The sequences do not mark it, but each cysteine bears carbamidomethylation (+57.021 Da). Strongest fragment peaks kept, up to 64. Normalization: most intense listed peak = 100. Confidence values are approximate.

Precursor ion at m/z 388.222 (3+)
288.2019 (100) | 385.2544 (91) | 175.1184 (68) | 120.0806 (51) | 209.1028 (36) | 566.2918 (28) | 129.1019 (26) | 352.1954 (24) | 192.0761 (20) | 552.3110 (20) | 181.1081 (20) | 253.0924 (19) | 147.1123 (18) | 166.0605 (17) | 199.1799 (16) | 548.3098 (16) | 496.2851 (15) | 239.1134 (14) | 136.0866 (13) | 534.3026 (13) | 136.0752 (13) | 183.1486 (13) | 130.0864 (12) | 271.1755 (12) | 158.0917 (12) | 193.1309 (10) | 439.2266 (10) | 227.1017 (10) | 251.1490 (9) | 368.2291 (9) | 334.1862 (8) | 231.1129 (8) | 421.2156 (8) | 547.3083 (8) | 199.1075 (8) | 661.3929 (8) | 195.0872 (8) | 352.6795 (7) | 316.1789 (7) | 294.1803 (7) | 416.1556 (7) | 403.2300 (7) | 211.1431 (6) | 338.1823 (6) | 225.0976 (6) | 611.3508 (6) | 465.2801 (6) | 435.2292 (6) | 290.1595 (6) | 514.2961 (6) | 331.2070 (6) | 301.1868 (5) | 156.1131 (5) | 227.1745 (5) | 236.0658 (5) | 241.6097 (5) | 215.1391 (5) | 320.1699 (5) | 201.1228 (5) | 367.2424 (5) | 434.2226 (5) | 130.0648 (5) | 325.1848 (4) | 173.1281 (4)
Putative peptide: LTHLSPEPLR, probability 99%
Modified residues: none | Molecular formula: C52H87N15O15 | Intensity explained: 54% | Bond coverage: 8 of 9 | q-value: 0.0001 | From protein: Preferentially expressed antigen in melanoma-like protein 1 (Pramel1, Q99MW3) | Location: 330-339 | Residues the ladder does not order: L1-T2
Assignments: y2 (288.2019), y3 (385.2544), y1 (175.1184), b3 (352.1954), b5 (552.3110), y4-H2O (496.2851), int. TH (239.1134), b5-H2O (534.3026), int. PL-CO (183.1486), y2-NH3 (271.1755), y1-NH3 (158.0917), y3²⁺ (193.1309), int. THLS (439.2266), int. PE (227.1017), int. HL (251.1490), y3-NH3 (368.2291), b3-H2O (334.1862), int. PE-CO (199.1075), b6-H2O²⁺ (316.1789), int. PL (211.1431), int. HLS (338.1823), y5 (611.3508), b4 (465.2801), y4 (514.2961), b2 (215.1391), int. HLS-H2O (320.1699), int. LS (201.1228), y3-H2O (367.2424), b6²⁺ (325.1848), int. LS-CO (173.1281)

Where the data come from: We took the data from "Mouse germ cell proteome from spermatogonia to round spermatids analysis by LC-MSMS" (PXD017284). Organism(s): Mus musculus. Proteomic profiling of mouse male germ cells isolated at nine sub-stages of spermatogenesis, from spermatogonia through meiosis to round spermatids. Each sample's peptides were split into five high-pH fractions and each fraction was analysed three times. Experimental condition: material: male germ cells; fraction: fraction 3. Proteins were cut into peptides with trypsin. Spectra from Q Exactive HF, fragmentation method HCD.